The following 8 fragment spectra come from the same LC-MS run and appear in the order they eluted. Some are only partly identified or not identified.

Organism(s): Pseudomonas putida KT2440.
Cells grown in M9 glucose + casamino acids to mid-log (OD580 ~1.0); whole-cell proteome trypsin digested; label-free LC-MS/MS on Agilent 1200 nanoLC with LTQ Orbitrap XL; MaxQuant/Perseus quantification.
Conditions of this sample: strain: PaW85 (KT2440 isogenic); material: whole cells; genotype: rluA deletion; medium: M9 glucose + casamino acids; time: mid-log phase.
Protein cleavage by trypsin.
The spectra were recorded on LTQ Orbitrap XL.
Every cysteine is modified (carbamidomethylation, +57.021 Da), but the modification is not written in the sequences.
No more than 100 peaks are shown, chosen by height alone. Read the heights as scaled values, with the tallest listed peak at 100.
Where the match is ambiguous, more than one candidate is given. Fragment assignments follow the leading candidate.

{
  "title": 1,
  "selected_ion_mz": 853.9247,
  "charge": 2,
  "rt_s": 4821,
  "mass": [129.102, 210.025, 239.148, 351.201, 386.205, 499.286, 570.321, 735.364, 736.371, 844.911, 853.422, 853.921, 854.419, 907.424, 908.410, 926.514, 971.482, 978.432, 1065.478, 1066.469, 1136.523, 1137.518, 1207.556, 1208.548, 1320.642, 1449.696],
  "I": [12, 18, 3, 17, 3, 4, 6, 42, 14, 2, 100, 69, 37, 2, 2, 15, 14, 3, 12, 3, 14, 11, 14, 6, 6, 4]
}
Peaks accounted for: 853.422: precursor^2 | 853.921: precursor^2 isotope | 735.364: y7 | 854.419: precursor^2 2nd isotope | 351.201: y3 | 736.371: y7 isotope | 1207.556: y13 | 971.482: b10 | 1136.523: y12 | 1065.478: y11 | 129.102: y1-H2O | 1137.518: y12 isotope | 1320.642: y14 | 570.321: b5 | 1449.696: y15 | 499.286: b4 | 239.148: b2-H2O | 978.432: y10 | 386.205: b3 | 844.911: precursor-NH3^2 | 907.424: y9
Rank 1: KQELAASAGDPTADGFK picked at isotope +1 (0.99)
Chemical formula: C73H116N20O27
Matched intensity: 90%
Protein: DUF2321 domain-containing protein (PP_1932, Q88LJ9)

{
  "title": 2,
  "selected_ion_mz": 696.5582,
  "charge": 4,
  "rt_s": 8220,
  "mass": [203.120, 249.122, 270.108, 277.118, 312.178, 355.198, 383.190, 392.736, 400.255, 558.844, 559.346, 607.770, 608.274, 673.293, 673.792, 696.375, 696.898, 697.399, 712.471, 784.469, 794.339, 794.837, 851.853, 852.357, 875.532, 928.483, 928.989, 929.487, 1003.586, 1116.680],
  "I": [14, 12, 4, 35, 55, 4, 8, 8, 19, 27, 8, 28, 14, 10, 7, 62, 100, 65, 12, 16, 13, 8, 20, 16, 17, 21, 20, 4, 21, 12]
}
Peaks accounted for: no ion series assigned
Rank 1: no confident match

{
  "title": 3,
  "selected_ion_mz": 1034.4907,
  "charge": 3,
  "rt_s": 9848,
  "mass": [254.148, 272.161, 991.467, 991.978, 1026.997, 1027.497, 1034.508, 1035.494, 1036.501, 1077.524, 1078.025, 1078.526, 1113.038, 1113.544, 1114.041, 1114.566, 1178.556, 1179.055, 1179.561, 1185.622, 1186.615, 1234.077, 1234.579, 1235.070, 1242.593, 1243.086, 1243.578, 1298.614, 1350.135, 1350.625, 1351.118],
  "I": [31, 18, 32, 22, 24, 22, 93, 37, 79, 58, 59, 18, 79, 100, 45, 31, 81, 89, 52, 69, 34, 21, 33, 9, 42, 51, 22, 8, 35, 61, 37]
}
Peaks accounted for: 1113.544: y20^2 isotope | 1179.055: y21^2 isotope | 1178.556: y21^2 | 1113.038: y20^2 | 1185.622: y10 | 1078.025: y19^2 isotope | 1077.524: y19^2 | 1179.561: y21^2 2nd isotope | 1243.086: y22^2 isotope | 1114.041: y20^2 2nd isotope | 1242.593: y22^2 | 1350.135: y24^2 | 1186.615: y10 isotope | 1234.579: y22-NH3^2 isotope | 991.467: y17^2 | 254.148: b3-H2O | 1114.566: y9 | 1026.997: y18^2 | 1243.578: y22^2 2nd isotope | 1027.497: y18^2 isotope | 1234.077: y22-NH3^2 | 272.161: b3 | 1078.526: y19^2 2nd isotope | 1235.070: y22-NH3^2 2nd isotope
Rank 1: ITGMSQQMATASEQQ(+0.98)SHVAEDINQQIVR (0.45); else ITGMSQQMATASEQ(+0.98)QSHVAEDINQQIVR (0.40)
The doubt is over which residue is modified.
Protein: Aerotaxis receptor (PP_4521, Q88EE4)

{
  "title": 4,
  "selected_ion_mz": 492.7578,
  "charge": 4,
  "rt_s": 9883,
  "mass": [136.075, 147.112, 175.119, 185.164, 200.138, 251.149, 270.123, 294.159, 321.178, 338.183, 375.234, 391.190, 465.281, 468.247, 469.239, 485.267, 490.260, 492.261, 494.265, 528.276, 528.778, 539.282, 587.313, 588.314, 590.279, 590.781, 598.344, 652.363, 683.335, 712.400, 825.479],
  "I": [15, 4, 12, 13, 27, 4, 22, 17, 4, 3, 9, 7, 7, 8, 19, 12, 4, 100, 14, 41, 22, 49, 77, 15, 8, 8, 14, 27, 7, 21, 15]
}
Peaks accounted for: 587.313: y5 | 528.276: y10^2 | 528.778: y10^2 isotope | 469.239: internal-PGKAD | 294.159: y5^2 | 588.314: y5 isotope | 175.119: y1 | 375.234: y3 | 391.190: b6-H2O^2 | 490.260: y4 | 338.183: internal-SLH
Rank 1: QWFSLHLPGKADPDLSR picked at isotope +1 (0.90)
Chemical formula: C90H135N25O25
Matched intensity: 37%
Protein: tRNA pseudouridine synthase D (truD, Q88MF2)

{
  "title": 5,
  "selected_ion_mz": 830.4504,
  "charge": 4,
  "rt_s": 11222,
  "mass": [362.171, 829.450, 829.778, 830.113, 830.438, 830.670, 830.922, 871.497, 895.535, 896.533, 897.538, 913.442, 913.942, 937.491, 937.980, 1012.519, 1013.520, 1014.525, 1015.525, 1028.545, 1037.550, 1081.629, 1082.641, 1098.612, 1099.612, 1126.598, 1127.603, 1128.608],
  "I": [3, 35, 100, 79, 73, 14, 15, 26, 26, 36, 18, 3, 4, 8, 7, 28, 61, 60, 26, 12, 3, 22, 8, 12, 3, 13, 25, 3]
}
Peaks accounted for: 871.497: y9 | 1081.629: y11 | 1028.545: b19-H2O^2 | 1082.641: y11 isotope | 937.491: b17^2 | 1037.550: b19^2
Rank 1: LRELGIDDGHIVIQEGQISYPLPVTGTAVAR picked at isotope +1 (0.60)

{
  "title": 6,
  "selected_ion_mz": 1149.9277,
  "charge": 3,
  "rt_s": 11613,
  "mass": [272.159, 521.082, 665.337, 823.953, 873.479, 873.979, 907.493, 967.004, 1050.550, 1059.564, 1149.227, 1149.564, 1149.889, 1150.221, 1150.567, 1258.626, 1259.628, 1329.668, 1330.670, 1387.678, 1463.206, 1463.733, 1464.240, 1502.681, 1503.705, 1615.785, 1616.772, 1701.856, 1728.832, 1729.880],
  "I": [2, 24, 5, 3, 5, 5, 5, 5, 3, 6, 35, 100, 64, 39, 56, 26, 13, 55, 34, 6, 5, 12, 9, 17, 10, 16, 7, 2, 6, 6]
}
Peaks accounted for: 1329.668: y11 | 1330.670: y11 isotope | 1059.564: b22^2 | 873.979: b18^2 isotope | 665.337: y11^2 | 873.479: b18^2 | 1050.550: b22-H2O^2 | 823.953: b17^2 | 272.159: b3
Rank 1: TAVIKDGELHVQAGGGIVADSVPALEWEETINK picked at isotope +1 (0.60)

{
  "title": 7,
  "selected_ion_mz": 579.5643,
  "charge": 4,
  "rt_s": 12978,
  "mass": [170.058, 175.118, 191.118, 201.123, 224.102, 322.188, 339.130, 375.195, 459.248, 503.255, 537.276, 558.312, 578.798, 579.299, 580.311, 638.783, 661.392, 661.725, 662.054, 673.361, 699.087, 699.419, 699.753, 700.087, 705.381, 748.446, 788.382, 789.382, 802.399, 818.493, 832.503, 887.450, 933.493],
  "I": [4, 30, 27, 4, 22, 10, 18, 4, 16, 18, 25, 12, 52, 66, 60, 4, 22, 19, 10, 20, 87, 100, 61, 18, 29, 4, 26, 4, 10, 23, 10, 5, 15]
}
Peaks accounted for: 175.118: y1 | 705.381: b14-NH3^2 | 788.382: y7 | 673.361: b7 | 503.255: y4 | 802.399: b8 | 887.450: y8 | 375.195: y3 | 789.382: y7 isotope
Rank 1: KVGTTGEEVDLALLVDGLQAER picked at isotope +2 (0.85); else KVGTTGEDIDLALLVDGLQAER picked at isotope +2 (0.05)
The evidence is split between these peptides.
Chemical formula: C99H169N27O36
Matched intensity: 18%
Protein: Sulfate adenylyltransferase subunit 1 (cysNC, Q88NA8)

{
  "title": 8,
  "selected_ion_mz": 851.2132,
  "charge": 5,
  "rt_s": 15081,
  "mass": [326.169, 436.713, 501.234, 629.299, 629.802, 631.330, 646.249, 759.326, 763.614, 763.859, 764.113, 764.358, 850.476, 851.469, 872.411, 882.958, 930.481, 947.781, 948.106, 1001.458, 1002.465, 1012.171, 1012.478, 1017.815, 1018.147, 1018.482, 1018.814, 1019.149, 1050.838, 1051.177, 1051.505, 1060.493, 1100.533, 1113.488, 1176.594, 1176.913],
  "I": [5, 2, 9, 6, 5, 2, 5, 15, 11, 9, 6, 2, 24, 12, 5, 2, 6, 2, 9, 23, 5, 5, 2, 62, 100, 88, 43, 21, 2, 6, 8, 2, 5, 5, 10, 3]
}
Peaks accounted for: 1018.147: y25^3 isotope | 1018.482: y25^3 2nd isotope | 1017.815: y25^3 | 1018.814: y25^3 3rd isotope | 1001.458: b8 | 759.326: b6 | 1051.505: y26^3 2nd isotope | 1051.177: y26^3 isotope | 1002.465: b8 isotope | 872.411: b7 | 1100.533: b9 | 646.249: b5 | 326.169: internal-PLD | 1050.838: y26^3 | 947.781: y23^3
Rank 1: CELNEILEVVPLDLLQFHGDETPQDCEGYHRPWIK picked at isotope +2 (0.55)